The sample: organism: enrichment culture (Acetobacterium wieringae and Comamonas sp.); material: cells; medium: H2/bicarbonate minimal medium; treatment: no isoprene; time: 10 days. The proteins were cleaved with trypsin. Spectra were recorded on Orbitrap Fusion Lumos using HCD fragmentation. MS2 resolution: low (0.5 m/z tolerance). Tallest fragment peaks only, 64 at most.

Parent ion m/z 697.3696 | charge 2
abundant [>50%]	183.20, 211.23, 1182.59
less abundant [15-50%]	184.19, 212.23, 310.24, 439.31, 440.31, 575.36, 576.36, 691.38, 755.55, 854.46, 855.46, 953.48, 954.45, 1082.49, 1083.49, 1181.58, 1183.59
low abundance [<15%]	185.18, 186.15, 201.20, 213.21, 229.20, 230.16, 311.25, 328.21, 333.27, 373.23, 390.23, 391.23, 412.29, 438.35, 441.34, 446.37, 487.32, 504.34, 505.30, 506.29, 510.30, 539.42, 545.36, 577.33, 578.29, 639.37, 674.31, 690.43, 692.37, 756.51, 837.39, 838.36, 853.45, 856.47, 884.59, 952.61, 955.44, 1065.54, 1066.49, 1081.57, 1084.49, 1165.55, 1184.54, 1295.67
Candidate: (pyro)-QVANNEPIVLGEK
ID confidence: 98%
Not ruled out: none
Modifications: cyclisation to pyroglutamate on the N-terminus
Elemental formula: C61H100N16O21
Theoretical neutral mass: 1392.7249 Da
Mass error: -0.2 ppm
Bonds covered: 6 of 12
Observed mass: 1392.725 Da
Residues whose order the peaks leave open: Q1-V2, A3-N5, P7-I8, G11-K13
What each peak is: 183.20 is a2, 211.23 is b2, 333.27 is y3, 446.37 is y4, 510.30 is b5, 545.36 is y5, 639.37 is b6, 755.55 is y7, 756.51 is y7 isotope, 884.59 is y8